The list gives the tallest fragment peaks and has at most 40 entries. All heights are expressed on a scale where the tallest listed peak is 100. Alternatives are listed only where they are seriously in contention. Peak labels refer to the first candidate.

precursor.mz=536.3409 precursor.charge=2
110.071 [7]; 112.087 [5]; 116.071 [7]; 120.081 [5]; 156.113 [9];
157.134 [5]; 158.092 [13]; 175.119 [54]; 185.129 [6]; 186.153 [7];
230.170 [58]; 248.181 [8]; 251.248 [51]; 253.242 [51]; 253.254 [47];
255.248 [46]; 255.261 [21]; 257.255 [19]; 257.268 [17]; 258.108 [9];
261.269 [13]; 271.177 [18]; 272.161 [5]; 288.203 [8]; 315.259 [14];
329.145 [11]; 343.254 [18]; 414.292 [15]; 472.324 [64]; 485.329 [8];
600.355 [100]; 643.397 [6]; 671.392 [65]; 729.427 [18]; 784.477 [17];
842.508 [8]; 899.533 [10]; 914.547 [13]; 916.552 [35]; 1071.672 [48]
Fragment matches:
ion	m/z
y1 +R	175.119
y2 +L	288.203
y4 +AI	472.324
y7 +AAD	729.427
b1 +[TMT6plex]-L	343.254
b2 +A	414.292
b3 +A	485.329
b4 +D	600.355
b5 +A	671.392
b6 +I	784.477
y1-NH3	158.092
y2-NH3	271.177
a1	315.259
a5	643.397
prec	1071.672
int AI-CO	157.134
int AI	185.129
int AAD	258.108
int AADA	329.145
immonium R-NH3	112.087
whole tag	230.170
Best match: [TMT6plex]-LAADAILR
Chance of being right: 99%
Modified residues: a TMT 6/10/11-plex tag on the N-terminus | Formula: C45[13C]4H87N12[15N]O13 | Monoisotopic mass: 1070.6651 Da | Matched intensity: 60% | Backbone bonds with an ion: 7 of 7 | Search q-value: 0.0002 | Taxon: Pisum sativum

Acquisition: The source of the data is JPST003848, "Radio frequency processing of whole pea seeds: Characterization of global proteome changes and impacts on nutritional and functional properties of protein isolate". Sample species: Lathyrus oleraceus subsp. oleraceus. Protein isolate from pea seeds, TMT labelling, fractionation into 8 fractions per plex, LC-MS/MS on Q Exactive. Sample conditions: material: seed protein isolate. The protease used was trypsin. Which instrument? Q Exactive.